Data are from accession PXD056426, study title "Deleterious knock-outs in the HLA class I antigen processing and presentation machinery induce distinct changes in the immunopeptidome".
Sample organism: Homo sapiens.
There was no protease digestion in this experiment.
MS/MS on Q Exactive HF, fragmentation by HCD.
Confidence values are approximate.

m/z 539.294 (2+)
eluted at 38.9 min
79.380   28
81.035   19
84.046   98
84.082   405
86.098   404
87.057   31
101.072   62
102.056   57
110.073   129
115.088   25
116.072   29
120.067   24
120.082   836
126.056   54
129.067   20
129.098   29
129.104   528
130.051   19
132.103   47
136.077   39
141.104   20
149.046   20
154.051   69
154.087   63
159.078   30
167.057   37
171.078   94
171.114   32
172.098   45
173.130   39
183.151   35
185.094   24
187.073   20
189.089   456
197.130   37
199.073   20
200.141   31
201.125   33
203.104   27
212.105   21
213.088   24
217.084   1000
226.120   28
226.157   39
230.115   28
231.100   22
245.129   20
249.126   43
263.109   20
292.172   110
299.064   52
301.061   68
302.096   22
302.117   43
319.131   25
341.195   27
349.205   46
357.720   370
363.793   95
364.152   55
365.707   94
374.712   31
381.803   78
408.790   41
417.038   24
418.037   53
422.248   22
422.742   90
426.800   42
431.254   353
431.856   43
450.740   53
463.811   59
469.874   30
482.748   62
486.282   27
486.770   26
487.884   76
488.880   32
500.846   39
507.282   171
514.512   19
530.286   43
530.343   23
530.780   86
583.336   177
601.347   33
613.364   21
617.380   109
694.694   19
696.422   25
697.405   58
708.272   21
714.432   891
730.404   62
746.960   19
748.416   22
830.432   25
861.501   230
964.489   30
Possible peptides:
1. SEFPSRNKL [very high, 99%]
Modifications: none; Chemical formula: C47H76N14O15; Bonds covered: 5 of 8; Protein: DnaJ homolog subfamily C member 21 (DNAJC21, Q5F1R6); Residues: 489-497; Protein's organism: Homo sapiens; Order not fixed by the main ion series: S1-E2, R6-K8
Fragment assignments:
y1+ 132.103
y4+ 530.343
y5+ 617.380
y6+ 714.432
y6++ 357.720
y7+ 861.501
y7++ 431.254
b2+ 217.084
b3+ 364.152
y6-H2O+ 696.422
y6-NH3+ 697.405
y6-NH3++ 349.205
y7-H2O++ 422.248
y7-NH3++ 422.742
y8-H2O++ 486.770
b2-H2O+ 199.073
a2+ 189.089
precursor-H2O++ 530.286
precursor-NH3++ 530.780
internal PS 185.094
internal FP 245.129
internal PSR 341.195
internal SRNK 486.282
internal PSRNK 583.336
E-H2O immonium 84.046
K-NH3 immonium 84.082
L/I immonium 86.098
N immonium 87.057
E immonium 102.056
F immonium 120.082